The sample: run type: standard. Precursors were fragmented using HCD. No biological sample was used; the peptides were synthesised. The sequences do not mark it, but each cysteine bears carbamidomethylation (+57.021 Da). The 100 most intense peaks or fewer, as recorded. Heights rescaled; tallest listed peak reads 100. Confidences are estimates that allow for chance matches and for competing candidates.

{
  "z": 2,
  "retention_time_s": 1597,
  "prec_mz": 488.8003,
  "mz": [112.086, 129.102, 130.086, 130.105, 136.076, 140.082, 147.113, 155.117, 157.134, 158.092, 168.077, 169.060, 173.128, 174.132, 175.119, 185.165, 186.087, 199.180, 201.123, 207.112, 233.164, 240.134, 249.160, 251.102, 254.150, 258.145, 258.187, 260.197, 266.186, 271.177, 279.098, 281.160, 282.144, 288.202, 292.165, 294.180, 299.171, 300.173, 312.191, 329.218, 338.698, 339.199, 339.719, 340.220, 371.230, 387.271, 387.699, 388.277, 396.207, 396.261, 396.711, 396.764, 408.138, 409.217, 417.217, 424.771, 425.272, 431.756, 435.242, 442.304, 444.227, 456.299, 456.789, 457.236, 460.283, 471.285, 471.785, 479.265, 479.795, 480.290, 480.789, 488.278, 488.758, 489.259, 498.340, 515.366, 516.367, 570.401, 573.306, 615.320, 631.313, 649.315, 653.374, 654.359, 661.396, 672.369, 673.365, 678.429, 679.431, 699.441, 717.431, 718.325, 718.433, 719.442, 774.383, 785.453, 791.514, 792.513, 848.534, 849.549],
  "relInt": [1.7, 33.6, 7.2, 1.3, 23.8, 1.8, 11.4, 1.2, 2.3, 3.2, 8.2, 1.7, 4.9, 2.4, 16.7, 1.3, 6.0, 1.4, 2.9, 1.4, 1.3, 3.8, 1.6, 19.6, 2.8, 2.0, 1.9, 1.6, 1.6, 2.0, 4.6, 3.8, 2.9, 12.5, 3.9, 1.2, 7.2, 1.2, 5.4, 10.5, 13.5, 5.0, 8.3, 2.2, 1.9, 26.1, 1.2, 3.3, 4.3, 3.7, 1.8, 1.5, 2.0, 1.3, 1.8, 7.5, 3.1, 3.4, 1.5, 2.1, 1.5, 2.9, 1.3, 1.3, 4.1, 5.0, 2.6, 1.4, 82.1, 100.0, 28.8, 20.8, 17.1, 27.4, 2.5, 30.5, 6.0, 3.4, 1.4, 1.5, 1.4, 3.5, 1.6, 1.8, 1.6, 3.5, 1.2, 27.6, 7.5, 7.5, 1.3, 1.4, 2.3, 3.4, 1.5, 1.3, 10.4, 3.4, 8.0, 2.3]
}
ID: QGLYKVLR
Match confidence: 99%
Theoretical neutral mass: 975.5866 Da | Precursor error: -0.5 ppm | Explained intensity: 62% | Order not fixed by the main ion series: none
Peak annotations: 112.086: immonium R-NH3; 136.076: immonium Y; 158.092: a2; 168.077: b2-H2O; 169.060: b2-NH3; 175.119: y1; 186.087: b2; 258.187: y4^2; 271.177: a3; 281.160: b3-H2O; 282.144: b3-NH3; 288.202: y2; 292.165: internal-YK; 299.171: b3; 300.173: b3 M+1; 339.719: y5^2; 340.220: y5^2 M+1; 387.271: y3; 388.277: y3 M+1; 396.261: y6^2; 396.764: y6^2 M+1; 424.771: y7^2; 425.272: y7^2 M+1; 444.227: b4-H2O; 479.795: precursor-H2O^2; 480.290: precursor-NH3^2; 480.789: precursor-NH3^2 M+1; 498.340: y4-NH3; 515.366: y4; 516.367: y4 M+1; 573.306: b5-NH3; 672.369: b6-NH3; 678.429: y5; 679.431: y5 M+1; 785.453: b7-NH3; 791.514: y6; 792.513: y6 M+1; 848.534: y7